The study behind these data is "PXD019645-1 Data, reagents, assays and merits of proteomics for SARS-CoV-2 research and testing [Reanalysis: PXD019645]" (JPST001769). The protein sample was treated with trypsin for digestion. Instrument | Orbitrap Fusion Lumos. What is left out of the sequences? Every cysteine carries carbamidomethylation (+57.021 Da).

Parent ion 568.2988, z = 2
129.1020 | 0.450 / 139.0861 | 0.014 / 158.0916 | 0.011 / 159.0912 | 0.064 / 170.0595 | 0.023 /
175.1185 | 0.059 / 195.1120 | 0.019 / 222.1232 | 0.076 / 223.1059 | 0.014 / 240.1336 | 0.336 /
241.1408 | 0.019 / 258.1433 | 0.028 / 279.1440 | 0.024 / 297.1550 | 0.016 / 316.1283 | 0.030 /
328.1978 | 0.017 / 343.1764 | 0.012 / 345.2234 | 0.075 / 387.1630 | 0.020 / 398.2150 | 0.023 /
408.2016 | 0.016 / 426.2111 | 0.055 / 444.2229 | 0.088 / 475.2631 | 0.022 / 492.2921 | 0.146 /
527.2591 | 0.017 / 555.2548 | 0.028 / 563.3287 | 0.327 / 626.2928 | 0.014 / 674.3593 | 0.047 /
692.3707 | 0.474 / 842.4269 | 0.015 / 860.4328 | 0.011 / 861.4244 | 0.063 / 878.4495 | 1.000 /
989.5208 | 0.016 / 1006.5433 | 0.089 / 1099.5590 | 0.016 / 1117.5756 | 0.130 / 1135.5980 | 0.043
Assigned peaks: y1 at 175.1185, y3 at 345.2234, y4 at 492.2921, y5 at 563.3287, y6 at 692.3707, y7 at 878.4495, y8 at 1006.5433, b2 at 258.1433, b3 at 444.2229, y1-NH3 at 158.0916, y3-NH3 at 328.1978, y4-NH3 at 475.2631, y6-H2O at 674.3593, y7-H2O at 860.4328, y7-NH3 at 861.4244, y8-NH3 at 989.5208, b2-H2O at 240.1336, b3-H2O at 426.2111, b4-H2O at 555.2548, b5-H2O at 626.2928, internal WE at 316.1283, internal WEA at 387.1630, W immonium at 159.0912
Putative peptide: EKWEAFGLR
Confidence: 99%
Mods: none
Monoisotopic mass: 1134.5822 Da
Mass error: +0.8 ppm
Explained intensity: 77%
Bonds covered: 7 of 8
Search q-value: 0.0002